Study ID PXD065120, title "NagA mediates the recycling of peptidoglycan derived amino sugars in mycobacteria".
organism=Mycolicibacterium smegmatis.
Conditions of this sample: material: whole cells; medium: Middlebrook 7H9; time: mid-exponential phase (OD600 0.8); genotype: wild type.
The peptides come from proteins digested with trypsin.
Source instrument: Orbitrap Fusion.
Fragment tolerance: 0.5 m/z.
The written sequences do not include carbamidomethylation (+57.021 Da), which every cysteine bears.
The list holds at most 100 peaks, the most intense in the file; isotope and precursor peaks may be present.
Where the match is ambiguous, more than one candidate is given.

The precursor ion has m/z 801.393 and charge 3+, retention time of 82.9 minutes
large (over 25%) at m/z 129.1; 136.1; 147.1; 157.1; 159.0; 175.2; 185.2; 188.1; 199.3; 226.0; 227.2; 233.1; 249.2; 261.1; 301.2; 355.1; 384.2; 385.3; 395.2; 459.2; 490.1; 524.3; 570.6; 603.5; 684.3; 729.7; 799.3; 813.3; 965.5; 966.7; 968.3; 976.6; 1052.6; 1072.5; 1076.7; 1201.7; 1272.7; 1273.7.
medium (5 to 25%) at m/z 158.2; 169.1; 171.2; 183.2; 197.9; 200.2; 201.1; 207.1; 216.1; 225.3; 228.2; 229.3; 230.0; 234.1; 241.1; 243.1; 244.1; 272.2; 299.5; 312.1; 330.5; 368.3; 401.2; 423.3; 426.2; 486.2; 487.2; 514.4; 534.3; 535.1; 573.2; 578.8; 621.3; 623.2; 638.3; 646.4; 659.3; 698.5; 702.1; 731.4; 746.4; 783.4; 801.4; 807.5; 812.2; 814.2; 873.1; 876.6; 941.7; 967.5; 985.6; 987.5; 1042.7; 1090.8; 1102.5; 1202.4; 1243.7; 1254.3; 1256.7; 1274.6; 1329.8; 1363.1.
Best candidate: MEENLESIALAESWDNGKPIR
ID confidence: very strong, 99%
Close rivals: none
Modifications: none
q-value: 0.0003
Matched peaks: 157.1: y1-H2O | 159.0: imm. W | 175.2: y1 | 233.1: a2 | 243.1: b2-H2O | 261.1: b2 | 368.3: y3-NH3 | 385.3: y3 | 524.3: y14^3 | 570.6: y5 | 684.3: y6 | 746.4: b6 | 799.3: y7 | 985.6: y8 | 1072.5: y9 | 1201.7: y10 or b11 | 1272.7: y11 | 1273.7: y11 iso1